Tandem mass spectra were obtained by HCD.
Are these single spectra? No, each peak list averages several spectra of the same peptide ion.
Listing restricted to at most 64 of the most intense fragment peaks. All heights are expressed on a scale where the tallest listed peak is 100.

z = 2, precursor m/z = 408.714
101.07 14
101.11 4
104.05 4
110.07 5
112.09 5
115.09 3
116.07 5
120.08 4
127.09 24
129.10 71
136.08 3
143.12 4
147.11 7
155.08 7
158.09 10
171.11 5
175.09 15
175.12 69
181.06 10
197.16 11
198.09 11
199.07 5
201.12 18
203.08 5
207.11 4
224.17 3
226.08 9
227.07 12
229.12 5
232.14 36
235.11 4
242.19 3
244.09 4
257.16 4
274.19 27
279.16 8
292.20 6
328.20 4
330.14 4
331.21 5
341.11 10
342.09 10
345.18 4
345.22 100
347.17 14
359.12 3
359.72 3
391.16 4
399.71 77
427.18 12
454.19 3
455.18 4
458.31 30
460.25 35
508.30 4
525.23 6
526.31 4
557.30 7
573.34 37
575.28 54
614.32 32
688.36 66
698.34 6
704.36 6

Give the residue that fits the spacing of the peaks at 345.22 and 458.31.
Gap: 113.09 | Match: leucine or isoleucine (L/I) | Residue mass: 113.08

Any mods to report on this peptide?
None.

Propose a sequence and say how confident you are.
QDDIAVR, 99%

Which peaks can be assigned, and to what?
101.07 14 a1+
101.11 4 ?
104.05 4 ?
110.07 5 ?
112.09 5 immonium R-NH3
115.09 3 ?
116.07 5 ?
120.08 4 ?
127.09 24 ?
129.10 71 ?
136.08 3 ?
143.12 4 int(AV-CO)
147.11 7 ?
155.08 7 ?
158.09 10 y1-NH3+
171.11 5 int(AV)
175.09 15 ?
175.12 69 y1+
181.06 10 ?
197.16 11 ?
198.09 11 ?
199.07 5 ?
201.12 18 int(DI-CO)
203.08 5 ?
207.11 4 ?
224.17 3 ?
226.08 9 b2-H2O+
227.07 12 b2-NH3+
229.12 5 int(DI)
232.14 36 ?
235.11 4 ?
242.19 3 ?
244.09 4 b2+
257.16 4 y2-NH3+
274.19 27 y2+
279.16 8 ?
292.20 6 ?
328.20 4 y3-NH3+
330.14 4 ?
331.21 5 ?
341.11 10 b3-H2O+
342.09 10 b3-NH3+
345.18 4 ?
345.22 100 y3+
347.17 14 ?
359.12 3 b3+
359.72 3 ?
391.16 4 ?
399.71 77 precursor-H2O++
427.18 12 ?
454.19 3 b4-H2O+
455.18 4 b4-NH3+
458.31 30 y4+
460.25 35 ?
508.30 4 ?
525.23 6 b5-H2O+
526.31 4 ?
557.30 7 ?
573.34 37 y5+
575.28 54 ?
614.32 32 ?
688.36 66 y6+
698.34 6 ?
704.36 6 ?

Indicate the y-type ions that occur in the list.
y1, y2, y3, y4, y5 and y6.

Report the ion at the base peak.
Peak m/z 345.22 -> y3+: the last 3 residues (AVR), charge 1+.

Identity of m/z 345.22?
That peak, m/z 345.22, is y3+: the last 3 residues (AVR), charge 1+.

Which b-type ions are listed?
b2 and b3.